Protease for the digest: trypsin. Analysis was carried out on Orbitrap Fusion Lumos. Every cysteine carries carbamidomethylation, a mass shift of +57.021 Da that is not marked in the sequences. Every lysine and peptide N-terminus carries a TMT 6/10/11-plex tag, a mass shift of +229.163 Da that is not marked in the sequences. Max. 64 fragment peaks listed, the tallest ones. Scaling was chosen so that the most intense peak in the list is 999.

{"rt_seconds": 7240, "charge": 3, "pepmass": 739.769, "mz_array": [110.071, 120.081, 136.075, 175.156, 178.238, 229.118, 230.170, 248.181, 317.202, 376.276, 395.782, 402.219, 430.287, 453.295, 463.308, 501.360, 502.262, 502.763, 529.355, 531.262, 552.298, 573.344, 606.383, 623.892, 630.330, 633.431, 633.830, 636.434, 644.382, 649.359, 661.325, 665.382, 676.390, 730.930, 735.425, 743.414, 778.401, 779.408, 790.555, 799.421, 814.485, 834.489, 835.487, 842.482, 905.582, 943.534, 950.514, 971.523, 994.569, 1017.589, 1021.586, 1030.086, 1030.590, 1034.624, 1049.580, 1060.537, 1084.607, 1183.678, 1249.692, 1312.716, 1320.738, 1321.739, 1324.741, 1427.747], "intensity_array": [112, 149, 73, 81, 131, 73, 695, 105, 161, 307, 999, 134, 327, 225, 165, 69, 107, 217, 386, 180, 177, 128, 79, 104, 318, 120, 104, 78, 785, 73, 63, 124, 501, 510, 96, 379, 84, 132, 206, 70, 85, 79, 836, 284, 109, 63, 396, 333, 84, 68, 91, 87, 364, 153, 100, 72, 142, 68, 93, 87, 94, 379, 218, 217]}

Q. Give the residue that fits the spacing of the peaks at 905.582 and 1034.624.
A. The peaks are 129.042 apart, matching glutamate (E) with residue mass 129.043.

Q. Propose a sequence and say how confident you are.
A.
#1 GDEVIVELVEN[Deamidated]GKK - 99%

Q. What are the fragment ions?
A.
tag ion	230.170
y1	376.276
y3++	395.782
b2	402.219
y4++	453.295
b3	531.262
y7++	623.892
b4	630.330
b5	743.414
y3	790.555
a6	814.485
b6	842.482
y4	905.582
a7	943.534
b7	971.523
y5-NH3	1017.589
y5	1034.624
b8	1084.607
b9	1183.678
b10	1312.716
b11	1427.747

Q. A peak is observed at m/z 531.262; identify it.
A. m/z: 531.262 | Ion: b3 | Description: the first 3 residues (GDE), charge 1+

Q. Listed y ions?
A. y1, y3, y4, y5 and y7.

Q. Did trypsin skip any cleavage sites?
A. Yes, 1; the enzyme did not cut after K13.

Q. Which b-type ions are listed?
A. b2, b3, b4, b5, b6, b7, b8, b9, b10 and b11.